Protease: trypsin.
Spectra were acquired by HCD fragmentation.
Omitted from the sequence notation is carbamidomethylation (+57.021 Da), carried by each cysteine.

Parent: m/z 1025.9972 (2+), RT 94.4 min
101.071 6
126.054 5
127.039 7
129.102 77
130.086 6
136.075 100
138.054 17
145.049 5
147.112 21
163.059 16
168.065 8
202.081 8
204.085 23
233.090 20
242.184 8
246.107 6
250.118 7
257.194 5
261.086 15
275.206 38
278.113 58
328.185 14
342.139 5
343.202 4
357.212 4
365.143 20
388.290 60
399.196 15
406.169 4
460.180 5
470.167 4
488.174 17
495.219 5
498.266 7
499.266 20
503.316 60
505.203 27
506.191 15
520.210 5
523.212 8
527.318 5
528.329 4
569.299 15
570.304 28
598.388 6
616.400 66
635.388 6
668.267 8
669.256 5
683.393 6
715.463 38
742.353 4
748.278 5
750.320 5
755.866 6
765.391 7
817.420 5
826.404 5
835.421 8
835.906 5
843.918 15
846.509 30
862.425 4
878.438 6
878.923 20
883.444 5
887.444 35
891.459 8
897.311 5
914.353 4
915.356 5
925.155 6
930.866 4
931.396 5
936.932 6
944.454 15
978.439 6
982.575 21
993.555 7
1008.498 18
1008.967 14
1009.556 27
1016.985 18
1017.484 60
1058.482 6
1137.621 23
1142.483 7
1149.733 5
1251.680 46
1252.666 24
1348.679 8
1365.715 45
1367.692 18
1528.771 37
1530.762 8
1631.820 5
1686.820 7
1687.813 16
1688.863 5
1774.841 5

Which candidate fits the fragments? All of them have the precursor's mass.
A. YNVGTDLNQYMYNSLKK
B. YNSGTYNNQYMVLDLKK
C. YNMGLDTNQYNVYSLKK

B: YNSGTYNNQYMVLDLKK. Looking at matched b and y ions, we get 6 for A, 20 for B and 6 for C.

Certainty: secure, 99%
Fragment matches: 147.112: y1 | 275.206: y2 | 388.290: y3 | 503.316: y4 | 616.400: y5 | 715.463: y6 | 846.509: y7 | 1009.556: y8 | 1137.621: y9 | 1251.680: y10 | 1365.715: y11 | 1528.771: y12 | 1686.820: y14 | 843.918: y14²⁺ | 887.444: y15²⁺ | 944.454: y16²⁺ | 278.113: b2 | 365.143: b3 | 523.212: b5 | 914.353: b8 | 129.102: y1-H2O | 130.086: y1-NH3 | 257.194: y2-H2O | 598.388: y5-H2O | 1348.679: y11-NH3 | 835.421: y14-NH3²⁺ | 878.438: y15-H2O²⁺ | 878.923: y15-NH3²⁺ | 261.086: b2-NH3 | 505.203: b5-H2O | 506.191: b5-NH3 | 668.267: b6-H2O | 669.256: b6-NH3 | 250.118: a2 | 495.219: a5 | 1016.985: parent-H2O²⁺ | 1017.484: parent-NH3²⁺ | 202.081: internal NS | 242.184: internal LK | 246.107: internal SGT | 328.185: internal VLD | 357.212: internal DLK | 406.169: internal NQY | 520.210: internal YNNQ | 101.071: imm. Q | 136.075: imm. Y | 915.356: b8 iso1